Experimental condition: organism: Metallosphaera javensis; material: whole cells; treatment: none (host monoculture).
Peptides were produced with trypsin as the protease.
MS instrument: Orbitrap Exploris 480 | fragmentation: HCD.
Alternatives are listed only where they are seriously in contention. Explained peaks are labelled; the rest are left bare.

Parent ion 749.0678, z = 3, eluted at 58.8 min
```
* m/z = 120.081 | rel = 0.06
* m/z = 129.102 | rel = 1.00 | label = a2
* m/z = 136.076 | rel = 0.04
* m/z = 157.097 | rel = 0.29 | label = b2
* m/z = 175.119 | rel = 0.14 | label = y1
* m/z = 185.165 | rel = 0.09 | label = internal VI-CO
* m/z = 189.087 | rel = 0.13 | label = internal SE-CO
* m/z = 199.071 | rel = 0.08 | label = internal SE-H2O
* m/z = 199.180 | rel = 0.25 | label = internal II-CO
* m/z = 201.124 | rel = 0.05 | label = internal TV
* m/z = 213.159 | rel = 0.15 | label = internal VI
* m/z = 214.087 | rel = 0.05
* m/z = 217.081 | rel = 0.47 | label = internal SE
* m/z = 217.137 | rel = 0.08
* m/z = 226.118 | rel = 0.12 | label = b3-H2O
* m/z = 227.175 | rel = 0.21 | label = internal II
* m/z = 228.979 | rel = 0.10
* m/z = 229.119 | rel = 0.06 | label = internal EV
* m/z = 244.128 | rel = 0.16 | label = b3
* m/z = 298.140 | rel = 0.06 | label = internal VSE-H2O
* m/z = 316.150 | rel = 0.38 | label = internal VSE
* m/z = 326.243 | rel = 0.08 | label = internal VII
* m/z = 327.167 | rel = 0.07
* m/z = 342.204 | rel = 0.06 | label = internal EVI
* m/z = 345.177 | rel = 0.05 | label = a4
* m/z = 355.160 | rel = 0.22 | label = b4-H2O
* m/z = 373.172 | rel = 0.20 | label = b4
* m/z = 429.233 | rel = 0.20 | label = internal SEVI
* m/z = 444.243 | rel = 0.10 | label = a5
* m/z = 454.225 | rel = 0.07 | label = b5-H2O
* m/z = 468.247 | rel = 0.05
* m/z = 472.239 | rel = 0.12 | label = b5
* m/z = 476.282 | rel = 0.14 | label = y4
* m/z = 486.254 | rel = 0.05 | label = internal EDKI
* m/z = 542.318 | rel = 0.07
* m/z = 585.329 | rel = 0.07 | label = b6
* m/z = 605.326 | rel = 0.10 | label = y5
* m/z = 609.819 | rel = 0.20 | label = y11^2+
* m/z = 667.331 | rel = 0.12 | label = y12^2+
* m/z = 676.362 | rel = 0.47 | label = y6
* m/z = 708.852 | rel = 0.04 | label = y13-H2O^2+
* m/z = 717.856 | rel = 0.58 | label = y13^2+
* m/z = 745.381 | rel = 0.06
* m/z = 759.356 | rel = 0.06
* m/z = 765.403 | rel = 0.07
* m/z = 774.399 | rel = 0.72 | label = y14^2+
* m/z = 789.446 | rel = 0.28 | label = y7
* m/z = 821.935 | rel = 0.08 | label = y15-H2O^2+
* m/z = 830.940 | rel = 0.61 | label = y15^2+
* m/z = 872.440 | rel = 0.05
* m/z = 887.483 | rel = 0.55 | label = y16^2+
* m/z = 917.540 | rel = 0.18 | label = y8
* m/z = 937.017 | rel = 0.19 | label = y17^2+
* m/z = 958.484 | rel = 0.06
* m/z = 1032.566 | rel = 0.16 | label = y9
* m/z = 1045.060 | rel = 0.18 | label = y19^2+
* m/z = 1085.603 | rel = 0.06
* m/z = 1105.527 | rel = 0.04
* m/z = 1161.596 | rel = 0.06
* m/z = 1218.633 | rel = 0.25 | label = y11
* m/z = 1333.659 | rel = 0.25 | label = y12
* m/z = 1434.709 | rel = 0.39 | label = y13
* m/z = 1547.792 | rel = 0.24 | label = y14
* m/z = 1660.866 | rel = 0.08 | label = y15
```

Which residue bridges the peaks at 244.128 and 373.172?
The two peaks differ by 129.044; this matches glutamate (E), residue mass 129.043.

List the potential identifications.
GVSEVIILTDGEDKIAETTVR (99%)

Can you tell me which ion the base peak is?
The peak at m/z 129.102 comes from a2, that is, the first 2 residues (GV), charge 1+, minus CO.